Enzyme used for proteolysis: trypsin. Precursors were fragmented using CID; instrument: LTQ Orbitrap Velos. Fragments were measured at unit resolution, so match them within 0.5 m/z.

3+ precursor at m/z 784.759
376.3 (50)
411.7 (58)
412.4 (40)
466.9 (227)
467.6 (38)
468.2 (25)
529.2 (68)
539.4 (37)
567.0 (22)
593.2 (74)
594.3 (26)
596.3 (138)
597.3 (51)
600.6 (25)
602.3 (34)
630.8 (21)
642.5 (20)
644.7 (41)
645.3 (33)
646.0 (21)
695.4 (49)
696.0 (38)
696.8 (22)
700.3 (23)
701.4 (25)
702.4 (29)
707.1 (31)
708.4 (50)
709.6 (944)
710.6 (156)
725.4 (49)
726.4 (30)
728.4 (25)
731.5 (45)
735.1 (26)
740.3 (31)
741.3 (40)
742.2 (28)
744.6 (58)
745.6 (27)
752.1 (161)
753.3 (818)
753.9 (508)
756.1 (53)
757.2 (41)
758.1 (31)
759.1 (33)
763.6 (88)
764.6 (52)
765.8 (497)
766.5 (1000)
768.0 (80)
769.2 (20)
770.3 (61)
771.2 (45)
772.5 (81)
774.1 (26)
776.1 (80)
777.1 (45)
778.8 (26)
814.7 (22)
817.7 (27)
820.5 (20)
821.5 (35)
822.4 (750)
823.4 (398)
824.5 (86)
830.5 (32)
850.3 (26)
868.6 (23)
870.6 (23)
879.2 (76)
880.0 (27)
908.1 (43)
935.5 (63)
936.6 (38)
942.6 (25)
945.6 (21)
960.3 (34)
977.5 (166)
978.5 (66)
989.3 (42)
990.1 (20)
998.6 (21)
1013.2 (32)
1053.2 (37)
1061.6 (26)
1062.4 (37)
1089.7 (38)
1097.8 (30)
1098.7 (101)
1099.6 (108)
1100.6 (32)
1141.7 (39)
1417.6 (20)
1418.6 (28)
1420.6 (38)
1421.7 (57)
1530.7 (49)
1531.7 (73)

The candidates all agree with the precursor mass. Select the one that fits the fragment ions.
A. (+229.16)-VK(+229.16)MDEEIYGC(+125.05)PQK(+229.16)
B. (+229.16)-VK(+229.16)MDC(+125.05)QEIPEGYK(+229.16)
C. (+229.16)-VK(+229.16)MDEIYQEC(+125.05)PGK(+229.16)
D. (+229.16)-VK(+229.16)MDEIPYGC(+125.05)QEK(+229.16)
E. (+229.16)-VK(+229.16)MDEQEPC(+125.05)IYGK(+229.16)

Answer: B
b and y ions with a match: 9 for A, 21 for B, 11 for C, 9 for D and 15 for E.

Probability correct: 0.99
Assigned peaks: 376.3 y1; 539.4 y2; 596.3 y3; 725.4 y4; 822.4 y5; 935.5 y6; 1420.6 y9; 466.9 b4++; 1417.6 b7; 709.6 b7++; 1530.7 b8; 765.8 b8++; 597.3 y3 M+1; 726.4 y4 M+1; 823.4 y5 M+1; 936.6 y6 M+1